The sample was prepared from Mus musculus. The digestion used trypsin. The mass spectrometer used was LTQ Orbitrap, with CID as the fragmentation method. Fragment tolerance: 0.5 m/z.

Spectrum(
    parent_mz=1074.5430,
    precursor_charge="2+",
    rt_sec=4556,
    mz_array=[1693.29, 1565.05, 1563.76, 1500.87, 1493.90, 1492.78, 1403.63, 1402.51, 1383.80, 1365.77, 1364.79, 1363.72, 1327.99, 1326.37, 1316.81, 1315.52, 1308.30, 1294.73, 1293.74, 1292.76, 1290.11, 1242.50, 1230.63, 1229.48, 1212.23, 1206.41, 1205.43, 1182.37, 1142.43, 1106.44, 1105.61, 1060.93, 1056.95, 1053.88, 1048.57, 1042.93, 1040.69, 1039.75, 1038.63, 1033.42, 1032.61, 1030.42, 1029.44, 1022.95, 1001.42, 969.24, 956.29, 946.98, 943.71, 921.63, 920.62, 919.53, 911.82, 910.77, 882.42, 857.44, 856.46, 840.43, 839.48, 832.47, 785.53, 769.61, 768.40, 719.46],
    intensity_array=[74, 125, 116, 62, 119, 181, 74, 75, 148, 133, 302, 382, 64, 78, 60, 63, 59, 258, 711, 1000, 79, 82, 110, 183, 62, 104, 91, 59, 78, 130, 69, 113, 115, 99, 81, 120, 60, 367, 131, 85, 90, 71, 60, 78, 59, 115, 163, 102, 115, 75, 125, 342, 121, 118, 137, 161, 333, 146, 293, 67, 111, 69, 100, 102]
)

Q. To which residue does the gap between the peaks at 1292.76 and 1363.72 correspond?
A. It works out to 70.96, which fits alanine (A) (residue mass 71.04).

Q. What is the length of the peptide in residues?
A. Length: 20 residues.

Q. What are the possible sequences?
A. NAAAQEAEAPYISIAC(cam)DLIK, 0.99

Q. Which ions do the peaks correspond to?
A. 719.46 -> y(6); 832.47 -> y(7); 919.53 -> y(8); 1032.61 -> y(9); 1292.76 -> y(11); 1363.72 -> y(12); 1492.78 -> y(13); 1563.76 -> y(14); 946.98 -> y(17)²⁺; 856.46 -> b(9); 1229.48 -> b(12); 1316.81 -> b(13); 1500.87 -> b(15); 768.40 -> b(8)-NH3; 839.48 -> b(9)-NH3; 840.43 -> b(9)-NH3 13C; 857.44 -> b(9) 13C; 920.62 -> y(8) 13C; 1230.63 -> b(12) 13C; 1293.74 -> y(11) 13C; 1364.79 -> y(12) 13C; 1493.90 -> y(13) 13C

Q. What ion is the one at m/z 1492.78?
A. That peak, m/z 1492.78, is y(13): the last 13 residues (EAPYISIACDLIK), charge 1+.

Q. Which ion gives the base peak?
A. That's y(11) at m/z 1292.76, in other words the last 11 residues (PYISIACDLIK), charge 1+.

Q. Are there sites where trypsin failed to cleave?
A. No missed cleavages.